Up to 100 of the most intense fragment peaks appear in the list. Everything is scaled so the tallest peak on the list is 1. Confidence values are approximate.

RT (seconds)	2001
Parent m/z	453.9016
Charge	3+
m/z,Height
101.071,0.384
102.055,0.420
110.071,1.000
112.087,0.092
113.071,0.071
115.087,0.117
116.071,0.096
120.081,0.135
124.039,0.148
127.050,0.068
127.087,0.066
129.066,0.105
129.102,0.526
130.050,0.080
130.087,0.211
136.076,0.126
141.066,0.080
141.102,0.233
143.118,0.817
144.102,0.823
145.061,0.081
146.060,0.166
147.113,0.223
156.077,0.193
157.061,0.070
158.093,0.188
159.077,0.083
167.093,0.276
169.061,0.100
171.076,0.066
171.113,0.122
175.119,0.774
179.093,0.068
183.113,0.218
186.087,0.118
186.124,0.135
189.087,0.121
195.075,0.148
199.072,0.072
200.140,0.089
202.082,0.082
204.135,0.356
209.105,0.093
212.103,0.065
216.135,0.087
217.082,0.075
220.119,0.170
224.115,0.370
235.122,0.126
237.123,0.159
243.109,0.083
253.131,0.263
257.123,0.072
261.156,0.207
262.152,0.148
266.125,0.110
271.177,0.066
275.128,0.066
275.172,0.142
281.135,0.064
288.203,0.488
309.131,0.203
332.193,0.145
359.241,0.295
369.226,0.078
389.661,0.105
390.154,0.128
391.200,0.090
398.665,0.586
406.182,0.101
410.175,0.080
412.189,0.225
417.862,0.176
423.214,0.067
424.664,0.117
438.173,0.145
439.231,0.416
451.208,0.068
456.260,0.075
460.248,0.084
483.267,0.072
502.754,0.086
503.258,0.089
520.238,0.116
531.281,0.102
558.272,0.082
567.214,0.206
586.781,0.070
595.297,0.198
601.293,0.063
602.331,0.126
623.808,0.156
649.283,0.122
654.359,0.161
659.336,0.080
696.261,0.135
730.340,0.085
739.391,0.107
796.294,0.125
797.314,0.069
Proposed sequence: LGQGAH[Carbamidomethyl]HAAGQAGK (confidence 55%); else LGQGAHH[Carbamidomethyl]AAGQAGK (confidence 10%); else [Carbamidomethyl]-LGQGAHHAAGQAGK (confidence 5%)
Measured neutral mass: 1358.683 Da
Labelled peaks under the best match:
110.071,immonium H
143.118,a2
129.102,y1-H2O
101.071,immonium Q
204.135,y2
147.113,y1
130.087,y1-NH3
595.297,y12++
623.808,y13++
275.172,y3
186.124,y2-H2O
602.331,y7
171.113,b2
739.391,y8
531.281,y6
503.258,y10++ iso1
502.754,y10++
460.248,y5
243.109,internal GQG
257.123,internal QGA
586.781,y12-NH3++
451.208,internal QGAH[Carbamidomethyl]
271.177,a3

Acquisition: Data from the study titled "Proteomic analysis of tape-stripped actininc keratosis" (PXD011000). Taxon: Homo sapiens. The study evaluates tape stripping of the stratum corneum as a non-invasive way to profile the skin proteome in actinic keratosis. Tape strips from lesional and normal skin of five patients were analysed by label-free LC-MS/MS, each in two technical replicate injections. Digest: trypsin. The spectra come from Q Exactive, and fragmentation was by HCD.